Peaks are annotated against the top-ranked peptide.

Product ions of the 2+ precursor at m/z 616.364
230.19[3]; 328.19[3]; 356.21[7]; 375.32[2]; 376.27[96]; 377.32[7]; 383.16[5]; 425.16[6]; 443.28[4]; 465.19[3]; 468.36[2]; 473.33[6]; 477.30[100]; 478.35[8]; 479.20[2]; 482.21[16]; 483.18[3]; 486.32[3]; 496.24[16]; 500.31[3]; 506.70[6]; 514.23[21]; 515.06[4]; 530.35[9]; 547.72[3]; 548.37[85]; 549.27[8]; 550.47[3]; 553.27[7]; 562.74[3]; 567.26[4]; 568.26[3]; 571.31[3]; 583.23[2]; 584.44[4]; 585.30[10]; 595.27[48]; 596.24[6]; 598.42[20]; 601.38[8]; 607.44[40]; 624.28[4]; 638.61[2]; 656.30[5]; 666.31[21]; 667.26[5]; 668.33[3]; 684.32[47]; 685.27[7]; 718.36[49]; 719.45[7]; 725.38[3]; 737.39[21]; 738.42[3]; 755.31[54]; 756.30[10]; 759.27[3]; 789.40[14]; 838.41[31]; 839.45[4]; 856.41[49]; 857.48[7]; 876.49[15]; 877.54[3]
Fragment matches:
376.27 y1 +K(tmt)
477.30 y2 +T
548.37 y3 +A
718.36 y5 +VA
789.40 y6 +A
876.49 y7 +S
356.21 b5
443.28 b6 +S
514.23 b7 +A
684.32 b9 +VA
755.31 b10 +A
856.41 b11 +T
530.35 y3-H2O
601.38 y4-H2O
425.16 b6-H2O
496.24 b7-H2O
595.27 b8-H2O
666.31 b9-H2O
737.39 b10-H2O
838.41 b11-H2O
328.19 a5
585.30 a8
656.30 a9
607.44 prec-H2O(2+)
377.32 y1 M+1
478.35 y2 M+1
515.06 b7 M+1
549.27 y3 M+1
596.24 b8-H2O M+1
667.26 b9-H2O M+1
685.27 b9 M+1
719.45 y5 M+1
738.42 b10-H2O M+1
756.30 b10 M+1
839.45 b11-H2O M+1
857.48 b11 M+1
877.54 y7 M+1
Plausible peptides:
#1 GGGALSAVAATK(tmt) (very high)
Modified residues: a TMT 6/10/11-plex tag on K12
Explained intensity: 87%
Bonds covered: 6 of 11
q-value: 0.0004
Protein: Signal recognition particle subunit SRP54 (SRP54, P61011)
Taxon: Homo sapiens
Precursor neutral mass: 1230.713 Da
Order taken from the database: G1-L5, V8-A9

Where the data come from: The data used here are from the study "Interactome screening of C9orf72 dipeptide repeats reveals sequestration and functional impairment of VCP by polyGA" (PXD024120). Biological source: Homo sapiens. Sample details: strain: HEK293T; material: cells; extract: streptavidin pull-down of biotinylated proteins; mixed conditions: BioID2 alone, BioID2-polyGP, -polyGA, -polyPA, -polyGR, -polyPR, pools. Digest: trypsin. The measurements used Orbitrap Fusion Lumos as the mass spectrometer and CID for fragmentation. Fragment m/z values are accurate only to about 0.5.